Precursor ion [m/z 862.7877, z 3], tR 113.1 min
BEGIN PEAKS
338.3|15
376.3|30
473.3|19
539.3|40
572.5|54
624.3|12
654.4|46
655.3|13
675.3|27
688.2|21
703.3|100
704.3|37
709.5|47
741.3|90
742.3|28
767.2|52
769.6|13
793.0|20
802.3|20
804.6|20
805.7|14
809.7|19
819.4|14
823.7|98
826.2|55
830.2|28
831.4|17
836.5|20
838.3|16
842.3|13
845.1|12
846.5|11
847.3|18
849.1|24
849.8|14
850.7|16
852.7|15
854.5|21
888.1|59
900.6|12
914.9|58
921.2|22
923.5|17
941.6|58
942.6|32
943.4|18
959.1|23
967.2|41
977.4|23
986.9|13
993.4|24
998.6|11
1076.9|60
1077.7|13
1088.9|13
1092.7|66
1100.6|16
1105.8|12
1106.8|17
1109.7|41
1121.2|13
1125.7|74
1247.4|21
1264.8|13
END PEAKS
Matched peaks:
376.3,y1 +K[TMT6plex]
539.3,y2 +Y
654.4,y3 +D
741.3,y4 +S
854.5,y5 +L
941.6,y6 +S
473.3,b3 +[TMT6plex]-ATA
572.5,b4 +V
703.3,b5 +M
1100.6,b9
1247.4,b10 +F
624.3,b10²⁺
709.5,b11²⁺ +K[Acetyl]
767.2,b12²⁺ +D
823.7,b13²⁺ +I
967.2,b16²⁺ +SLS
836.5,y12²⁺ or y5-H2O
923.5,b15²⁺ or y6-H2O
655.3,y3 iso1
704.3,b5 iso1
742.3,y4 iso1
Peptide matches:
1) [TMT6plex]-ATAVMPDGQFK[Acetyl]DISLSDYK[TMT6plex]: confident
Formula: C110[13C]8H186N24[15N]2O36S | Theoretical neutral mass: 2585.3453 Da | Precursor mass error: -1.6 ppm | Share of listed intensity explained: 45% | Backbone bonds with an ion: 13 of 18 | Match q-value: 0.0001 | Source protein: Peroxiredoxin-1 (PRDX1, Q06830) | Location: 17-35 | Organism: Homo sapiens | Measured neutral mass: 2585.341 Da | Stretches of unproven order: A1-A3, P6-Q9

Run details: The sample derives from Homo sapiens. The sample: material: cells; health: high grade serous ovarian cancer; extract: acetyl-lysine peptide enrichment (acetylome); multiplexed conditions: cell line pairs (platinum-sensitive and resistant), carboplatin 8 h, 24 h or vehicle, plus bridge channel. Digestion enzyme: trypsin. How were the spectra acquired? On Orbitrap Fusion, using CID. Fragments were measured at unit resolution, so match them within 0.5 m/z.